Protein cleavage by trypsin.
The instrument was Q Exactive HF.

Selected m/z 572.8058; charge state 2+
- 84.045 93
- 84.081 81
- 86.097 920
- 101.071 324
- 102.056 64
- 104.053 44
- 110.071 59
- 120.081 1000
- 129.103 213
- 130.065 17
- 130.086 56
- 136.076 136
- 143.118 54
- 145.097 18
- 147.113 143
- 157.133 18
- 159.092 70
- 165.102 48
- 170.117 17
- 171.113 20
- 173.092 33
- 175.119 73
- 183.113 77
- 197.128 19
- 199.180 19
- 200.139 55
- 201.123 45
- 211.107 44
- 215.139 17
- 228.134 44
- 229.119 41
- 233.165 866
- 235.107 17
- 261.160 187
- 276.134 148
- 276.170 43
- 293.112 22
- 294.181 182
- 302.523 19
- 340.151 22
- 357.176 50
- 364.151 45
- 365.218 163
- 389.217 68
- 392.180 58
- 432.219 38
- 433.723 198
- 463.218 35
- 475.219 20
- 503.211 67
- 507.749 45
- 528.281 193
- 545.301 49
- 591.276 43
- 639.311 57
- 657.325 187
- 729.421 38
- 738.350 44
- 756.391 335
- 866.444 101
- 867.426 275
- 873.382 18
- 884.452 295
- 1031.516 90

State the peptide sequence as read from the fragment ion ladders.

Precursor (2+) at m/z 572.8058: neutral mass 1143.597 Da.

Take water plus a proton (19.018) as the start and read the y series from the C-terminus:
y1 147.113: +128.095 = K
y2 294.181: +147.068 = F
y3 365.218: +71.037 = A
y4 528.281: +163.063 = Y
y5 657.325: +129.044 = E
y6 756.391: +99.066 = V
y7 884.452: +128.061 = Q
y8 1031.516: +147.064 = F
Spacing between the final y ion and MH+: 113.09 = L/I

Series: b; read from: N-terminus; start: a proton (1.007):
b2 261.160: +260.153 = a gap consistent with F + L/I
b3 389.217: +128.057 = Q

The matching sequence is LFQVEYAFK, which has a calculated mass of 1143.596 Da. The mass differences alone cannot distinguish L from I.

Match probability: 99%
Matched peaks: immonium E-H2O at 84.045, immonium K-NH3 at 84.081, immonium L/I at 86.097, immonium Q at 101.071, immonium E at 102.056, immonium F at 120.081, y1-H2O at 129.103, y1-NH3 at 130.086, immonium Y at 136.076, y1 at 147.113, QV-CO internal at 200.139, VE-CO internal at 201.123, VE-H2O internal at 211.107, QV internal at 228.134, VE internal at 229.119, a2 at 233.165, YA internal at 235.107, b2 at 261.160, FQ internal at 276.134, y2-H2O at 276.170, EY internal at 293.112, y2 at 294.181, QVE internal at 357.176, EYA internal at 364.151, y3 at 365.218, b3 at 389.217, VEY internal at 392.180, y7-H2O++ at 433.723, VEYA internal at 463.218, y8-NH3++ at 507.749, y4 at 528.281, y5-H2O at 639.311, y5 at 657.325, y6 at 756.391, y7-H2O at 866.444, y7-NH3 at 867.426, y7 at 884.452, y8 at 1031.516